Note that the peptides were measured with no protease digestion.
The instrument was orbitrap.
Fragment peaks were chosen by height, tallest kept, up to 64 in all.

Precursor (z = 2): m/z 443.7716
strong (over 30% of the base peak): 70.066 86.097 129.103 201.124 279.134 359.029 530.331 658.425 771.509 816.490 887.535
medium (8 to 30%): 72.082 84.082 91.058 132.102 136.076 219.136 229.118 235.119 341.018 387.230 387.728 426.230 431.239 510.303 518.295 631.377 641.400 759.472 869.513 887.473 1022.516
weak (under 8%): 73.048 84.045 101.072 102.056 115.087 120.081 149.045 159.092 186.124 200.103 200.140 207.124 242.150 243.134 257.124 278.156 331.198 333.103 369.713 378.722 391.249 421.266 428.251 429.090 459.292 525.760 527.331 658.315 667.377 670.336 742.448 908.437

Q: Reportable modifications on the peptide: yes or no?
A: Nope.

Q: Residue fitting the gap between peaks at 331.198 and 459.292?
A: A gap of 128.094 fits lysine (K), residue mass 128.095.

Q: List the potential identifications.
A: DIKAKAQL, confident, 99%

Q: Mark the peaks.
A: 84.045 imm Q-17 | 84.082 imm K-17 | 86.097 imm L/I | 101.072 imm Q | 132.102 y1 | 201.124 a2 | 229.118 b2 | 242.150 y2-18 | 243.134 y2-17 | 331.198 y3 | 369.713 b7-17^2 | 428.251 b4 | 459.292 y4 | 530.331 y5 | 641.400 y6-17 | 658.425 y6 | 771.509 y7

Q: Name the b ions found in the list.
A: b2 and b4.

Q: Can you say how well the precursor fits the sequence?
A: Calculated m/z: 443.7715; error: +0.3 ppm.

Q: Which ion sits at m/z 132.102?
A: Ion: y1. m/z: 132.102. Corresponds to the last residue (L), charge 1+.